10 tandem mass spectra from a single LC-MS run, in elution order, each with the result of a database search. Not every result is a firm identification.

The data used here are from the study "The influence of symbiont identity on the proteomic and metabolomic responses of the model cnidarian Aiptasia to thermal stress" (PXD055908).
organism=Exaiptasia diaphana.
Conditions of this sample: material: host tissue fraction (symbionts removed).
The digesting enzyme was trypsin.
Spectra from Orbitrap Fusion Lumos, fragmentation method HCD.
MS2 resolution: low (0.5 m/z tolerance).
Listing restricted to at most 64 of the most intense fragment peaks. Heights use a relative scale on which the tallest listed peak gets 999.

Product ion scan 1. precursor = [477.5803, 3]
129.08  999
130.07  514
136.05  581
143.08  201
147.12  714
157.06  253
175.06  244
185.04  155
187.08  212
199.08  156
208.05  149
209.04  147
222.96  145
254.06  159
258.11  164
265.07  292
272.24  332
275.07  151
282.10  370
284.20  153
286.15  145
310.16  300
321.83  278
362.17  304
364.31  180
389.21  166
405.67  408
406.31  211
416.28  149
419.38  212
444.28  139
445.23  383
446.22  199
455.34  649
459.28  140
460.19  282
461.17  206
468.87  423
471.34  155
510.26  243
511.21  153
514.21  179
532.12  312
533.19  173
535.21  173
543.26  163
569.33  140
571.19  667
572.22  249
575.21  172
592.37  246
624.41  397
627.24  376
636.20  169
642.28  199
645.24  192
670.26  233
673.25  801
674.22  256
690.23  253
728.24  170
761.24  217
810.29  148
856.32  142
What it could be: {"[Carbamidomethyl]-LRDEVADNVSQK": "low, 50%", "LRDE[Carbamidomethyl]VADNVSQK": "very low, 10%", "LRD[Carbamidomethyl]EVADNVSQK": "very low, 10%"}
What each peak is, taking the likeliest candidate: {"y(1)-H2O": 129.08, "a(1)": 143.08, "y(1)": 147.12, "y(2)-NH3": 258.11, "y(2)": 275.07, "b(4)(2+)": 286.15, "y(3)": 362.17, "b(9)(2+)": 535.21, "b(4)": 571.19, "b(4) M+1": 572.22, "y(5)": 575.21, "b(5)": 670.26, "y(6)": 690.23, "y(7)": 761.24, "b(7)": 856.32}

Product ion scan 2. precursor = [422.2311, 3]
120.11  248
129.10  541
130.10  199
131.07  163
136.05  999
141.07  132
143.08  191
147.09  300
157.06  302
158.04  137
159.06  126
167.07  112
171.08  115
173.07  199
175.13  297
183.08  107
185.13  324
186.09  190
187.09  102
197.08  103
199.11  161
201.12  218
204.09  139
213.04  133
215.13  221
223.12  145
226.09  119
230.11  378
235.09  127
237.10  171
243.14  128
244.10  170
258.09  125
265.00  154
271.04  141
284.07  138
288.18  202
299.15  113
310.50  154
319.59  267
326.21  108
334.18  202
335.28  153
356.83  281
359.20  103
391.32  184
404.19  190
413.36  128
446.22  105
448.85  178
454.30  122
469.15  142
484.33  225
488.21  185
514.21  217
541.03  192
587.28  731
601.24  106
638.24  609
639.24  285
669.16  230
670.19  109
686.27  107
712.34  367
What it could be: {"TQEATFVDLLK": "medium, 75%"}
What each peak is: {"immonium F": 120.11, "y(1)-H2O": 129.10, "y(1)": 147.09, "b(2)": 230.11, "b(3)": 359.20, "y(4)": 488.21, "y(5)": 587.28}

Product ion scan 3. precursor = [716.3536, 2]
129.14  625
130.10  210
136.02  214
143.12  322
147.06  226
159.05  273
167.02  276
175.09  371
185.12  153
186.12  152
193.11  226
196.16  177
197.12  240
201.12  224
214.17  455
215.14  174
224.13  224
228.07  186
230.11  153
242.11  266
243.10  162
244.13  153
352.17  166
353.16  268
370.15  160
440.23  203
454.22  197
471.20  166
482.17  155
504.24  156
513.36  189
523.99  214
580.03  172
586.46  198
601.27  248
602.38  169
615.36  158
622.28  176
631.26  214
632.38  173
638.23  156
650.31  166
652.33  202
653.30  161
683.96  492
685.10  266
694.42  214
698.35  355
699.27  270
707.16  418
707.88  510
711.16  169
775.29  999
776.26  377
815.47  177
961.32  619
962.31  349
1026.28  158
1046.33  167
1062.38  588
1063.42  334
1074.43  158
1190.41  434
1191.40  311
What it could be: {"QIQTWGSGNE[Carbamidomethyl]VR": "medium, 70%"}
What each peak is: {"immonium W": 159.05, "y(1)": 175.09, "a(2)": 214.17, "b(2)-H2O": 224.13, "b(2)": 242.11, "b(3)-H2O": 352.17, "b(3)-NH3": 353.16, "b(3)": 370.15, "b(4)-NH3": 454.22, "b(4)": 471.20, "y(5)": 631.26, "y(11)(2+)": 652.33, "precursor-H2O(2+)": 707.16, "y(7)": 775.29, "y(7) M+1": 776.26, "y(8)": 961.32, "y(8) M+1": 962.31, "y(9)": 1062.38, "y(9) M+1": 1063.42, "y(10)": 1190.41, "y(10) M+1": 1191.40}

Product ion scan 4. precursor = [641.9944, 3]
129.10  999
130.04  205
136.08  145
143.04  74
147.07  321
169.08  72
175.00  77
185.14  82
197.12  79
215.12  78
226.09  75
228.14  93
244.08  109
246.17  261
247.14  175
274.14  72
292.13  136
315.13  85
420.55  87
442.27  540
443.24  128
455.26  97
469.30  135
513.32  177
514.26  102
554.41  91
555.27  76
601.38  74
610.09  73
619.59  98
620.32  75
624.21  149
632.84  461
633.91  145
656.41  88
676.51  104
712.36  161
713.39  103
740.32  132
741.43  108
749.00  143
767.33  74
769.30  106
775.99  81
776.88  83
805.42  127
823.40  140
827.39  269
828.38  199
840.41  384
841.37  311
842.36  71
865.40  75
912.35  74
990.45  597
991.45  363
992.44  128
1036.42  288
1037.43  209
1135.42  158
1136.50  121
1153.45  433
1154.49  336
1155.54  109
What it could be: {"DKAIALED[Carbamidomethyl]VGDKNTYSK": "very low, 20%", "DKAIALEDVGD[Carbamidomethyl]KNTYSK": "very low, 15%"}
What each peak is, taking the likeliest candidate: {"y(1)-H2O": 129.10, "immonium Y": 136.08, "y(1)": 147.07, "b(2)-H2O": 226.09, "b(2)": 244.08, "b(3)": 315.13, "y(6)": 740.32, "y(13)(2+)": 749.00, "y(14)(2+)": 805.42, "y(8)": 912.35}

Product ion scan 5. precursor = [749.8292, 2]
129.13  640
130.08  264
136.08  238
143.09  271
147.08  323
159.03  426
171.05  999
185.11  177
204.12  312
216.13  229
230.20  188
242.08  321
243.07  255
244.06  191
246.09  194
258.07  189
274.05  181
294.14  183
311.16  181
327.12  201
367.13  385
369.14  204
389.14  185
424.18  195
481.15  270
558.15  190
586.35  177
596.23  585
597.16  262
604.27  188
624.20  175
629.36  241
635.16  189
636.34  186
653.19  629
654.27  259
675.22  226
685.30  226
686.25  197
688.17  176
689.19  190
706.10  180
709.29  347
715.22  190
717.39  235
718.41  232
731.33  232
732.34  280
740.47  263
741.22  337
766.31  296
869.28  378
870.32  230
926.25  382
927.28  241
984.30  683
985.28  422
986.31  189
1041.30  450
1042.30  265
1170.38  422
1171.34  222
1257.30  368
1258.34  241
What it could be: {"LGASEDC[Carbamidomethyl]LGD[Carbamidomethyl]NYK": "low, 60%"}
What each peak is: {"y(1)-H2O": 129.13, "immonium Y": 136.08, "a(2)": 143.09, "y(1)": 147.08, "b(2)": 171.05, "b(3)": 242.08, "b(4)-H2O": 311.16, "y(3)": 424.18, "y(4)": 596.23, "y(4) M+1": 597.16, "y(10)(2+)": 629.36, "y(5)-H2O": 635.16, "y(5)": 653.19, "y(5) M+1": 654.27, "b(7)-H2O": 715.22, "precursor-H2O(2+)": 741.22, "y(6)": 766.31, "y(7)": 926.25, "y(7) M+1": 927.28, "y(8)": 1041.30, "y(8) M+1": 1042.30, "y(9)": 1170.38, "y(9) M+1": 1171.34, "y(10)": 1257.30, "y(10) M+1": 1258.34}

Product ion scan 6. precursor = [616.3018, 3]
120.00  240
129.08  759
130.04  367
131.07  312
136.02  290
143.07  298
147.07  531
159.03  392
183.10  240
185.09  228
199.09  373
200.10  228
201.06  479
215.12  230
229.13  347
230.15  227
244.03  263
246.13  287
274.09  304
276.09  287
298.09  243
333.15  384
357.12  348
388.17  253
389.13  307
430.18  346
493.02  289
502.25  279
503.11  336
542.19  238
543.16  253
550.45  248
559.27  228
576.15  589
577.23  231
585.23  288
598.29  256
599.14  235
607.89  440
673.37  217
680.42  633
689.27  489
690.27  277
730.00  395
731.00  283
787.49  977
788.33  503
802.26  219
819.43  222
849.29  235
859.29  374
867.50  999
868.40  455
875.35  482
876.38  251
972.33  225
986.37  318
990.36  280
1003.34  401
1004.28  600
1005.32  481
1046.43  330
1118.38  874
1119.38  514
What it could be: {"IC[Carbamidomethyl]DVAEGDKADID[Carbamidomethyl]AAVK": "low, 45%", "IC[Carbamidomethyl]DVAEGDKAD[Carbamidomethyl]IDAAVK": "very low, 25%"}
What each peak is, taking the likeliest candidate: {"y(1)-H2O": 129.08, "y(1)": 147.07, "y(2)": 246.13, "b(2)": 274.09, "y(4)": 388.17, "b(3)": 389.13, "y(8)(2+)": 430.18, "y(5)-H2O or b(5)-NH3": 542.19, "b(5)": 559.27, "y(6)": 673.37, "y(13)(2+)": 680.42, "y(14)(2+)": 730.00, "y(15)(2+)": 787.49, "y(8)": 859.29, "y(16)(2+)": 867.50}

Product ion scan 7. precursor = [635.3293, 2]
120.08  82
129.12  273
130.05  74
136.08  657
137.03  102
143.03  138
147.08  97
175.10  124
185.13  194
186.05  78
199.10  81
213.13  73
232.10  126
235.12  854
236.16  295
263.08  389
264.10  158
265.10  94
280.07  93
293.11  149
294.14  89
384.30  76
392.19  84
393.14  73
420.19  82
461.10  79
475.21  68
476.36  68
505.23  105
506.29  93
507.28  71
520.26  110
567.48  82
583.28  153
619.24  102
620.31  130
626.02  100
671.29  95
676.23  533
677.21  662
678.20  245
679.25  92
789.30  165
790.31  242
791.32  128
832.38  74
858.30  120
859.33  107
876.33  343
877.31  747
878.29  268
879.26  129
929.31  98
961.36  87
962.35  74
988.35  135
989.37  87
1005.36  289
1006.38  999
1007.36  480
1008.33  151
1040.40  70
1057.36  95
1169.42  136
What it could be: {"LVQAFQYTD[Carbamidomethyl]K": "low, 40%"}
What each peak is: {"immonium F": 120.08, "y(1)-H2O": 129.12, "immonium Y": 136.08, "y(1)": 147.08, "a(2)": 185.13, "b(2)": 213.13, "a(4)": 384.30, "y(3)": 420.19, "y(4)": 583.28, "b(7)-H2O": 832.38, "y(6)": 858.30, "y(7)": 929.31, "y(8)-NH3": 1040.40, "y(8)": 1057.36}

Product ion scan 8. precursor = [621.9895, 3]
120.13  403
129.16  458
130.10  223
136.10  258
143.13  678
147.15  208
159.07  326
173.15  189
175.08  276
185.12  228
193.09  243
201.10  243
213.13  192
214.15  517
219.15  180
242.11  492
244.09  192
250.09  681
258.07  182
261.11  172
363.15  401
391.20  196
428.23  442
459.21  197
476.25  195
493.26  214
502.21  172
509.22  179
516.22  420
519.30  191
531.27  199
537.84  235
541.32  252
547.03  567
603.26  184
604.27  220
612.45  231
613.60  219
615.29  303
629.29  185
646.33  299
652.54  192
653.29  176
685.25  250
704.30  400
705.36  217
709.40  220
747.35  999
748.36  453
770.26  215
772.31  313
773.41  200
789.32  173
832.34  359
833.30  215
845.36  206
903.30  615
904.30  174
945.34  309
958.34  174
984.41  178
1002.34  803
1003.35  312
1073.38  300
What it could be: {"LSSAQTALM[Oxidation]LQEE[Carbamidomethyl]TIR": "very low, 20%", "LSSAQTALM[Oxidation]LQE[Carbamidomethyl]ETIR": "very low, 20%"}
What each peak is, taking the likeliest candidate: {"a(2)": 173.15, "y(1)": 175.08, "b(2)": 201.10, "a(5)": 459.21, "y(8)-H2O(2+)": 537.84, "y(8)(2+)": 547.03, "y(9)(2+)": 603.26, "y(5)": 704.30, "y(5) M+1": 705.36, "b(8)": 772.31, "b(8) M+1": 773.41, "y(13)(2+) or b(14)(2+)": 789.32, "y(6)": 832.34, "y(6) M+1": 833.30, "b(15)(2+)": 845.36, "y(7)": 945.34}

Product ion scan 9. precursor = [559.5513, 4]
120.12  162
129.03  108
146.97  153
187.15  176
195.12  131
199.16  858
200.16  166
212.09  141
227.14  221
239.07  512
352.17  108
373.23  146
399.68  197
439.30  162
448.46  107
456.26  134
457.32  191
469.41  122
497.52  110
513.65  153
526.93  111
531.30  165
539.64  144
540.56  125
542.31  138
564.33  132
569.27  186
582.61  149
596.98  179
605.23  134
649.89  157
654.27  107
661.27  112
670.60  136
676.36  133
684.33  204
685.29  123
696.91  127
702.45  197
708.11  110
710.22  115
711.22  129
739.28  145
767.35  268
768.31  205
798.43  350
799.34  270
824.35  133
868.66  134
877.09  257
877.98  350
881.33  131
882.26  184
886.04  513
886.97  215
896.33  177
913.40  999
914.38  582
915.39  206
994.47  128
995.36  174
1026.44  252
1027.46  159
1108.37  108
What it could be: {"[Carbamidomethyl]-C[Carbamidomethyl]KKPIDLAIILDSSRSM[Oxidation]SK": "low, 55%", "ALNLSPTHEVFLDLINSSHK": "very low, 10%", "C[Carbamidomethyl]KKPID[Carbamidomethyl]LAIILDSSRSM[Oxidation]SK": "very low, 5%"}
What each peak is, taking the likeliest candidate: {"y(1)-H2O": 129.03, "y(1)": 146.97, "y(7)(2+)": 399.68, "y(9)(2+)": 513.65, "b(10)(2+)": 605.23, "b(5)": 684.33, "y(6)": 711.22, "y(7)": 798.43, "y(8)-NH3": 896.33, "y(8)": 913.40, "y(8) M+1": 914.38, "y(9)": 1026.44, "y(9) M+1": 1027.46}

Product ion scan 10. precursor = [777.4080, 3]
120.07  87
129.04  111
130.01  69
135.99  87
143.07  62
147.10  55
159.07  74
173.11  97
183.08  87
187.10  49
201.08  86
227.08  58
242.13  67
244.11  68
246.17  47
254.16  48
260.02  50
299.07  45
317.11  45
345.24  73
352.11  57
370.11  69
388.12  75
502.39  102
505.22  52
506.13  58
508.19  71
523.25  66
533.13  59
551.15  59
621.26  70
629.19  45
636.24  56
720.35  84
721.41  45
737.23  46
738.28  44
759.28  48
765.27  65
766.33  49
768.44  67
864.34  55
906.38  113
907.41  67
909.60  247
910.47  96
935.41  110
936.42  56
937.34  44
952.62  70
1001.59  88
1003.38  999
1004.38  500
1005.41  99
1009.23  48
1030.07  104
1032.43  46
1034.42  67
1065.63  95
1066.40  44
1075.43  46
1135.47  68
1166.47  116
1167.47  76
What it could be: {"VTAGPSPNLD[Carbamidomethyl]WTVAVEFVDKK": "medium, 70%"}
What each peak is: {"immonium F": 120.07, "y(1)-H2O": 129.04, "y(1)": 147.10, "immonium W": 159.07, "a(2)": 173.11, "b(2)-H2O": 183.08, "b(2)": 201.08, "a(3)": 244.11, "b(3)-H2O": 254.16, "b(10)(2+)": 505.22, "y(5)": 636.24, "y(6)": 765.27, "y(7)": 864.34, "y(15)(2+)": 909.60, "y(8)": 935.41, "y(8) M+1": 936.42, "y(17)(2+)": 1001.59, "y(18)(2+)": 1030.07, "y(19)(2+)": 1065.63}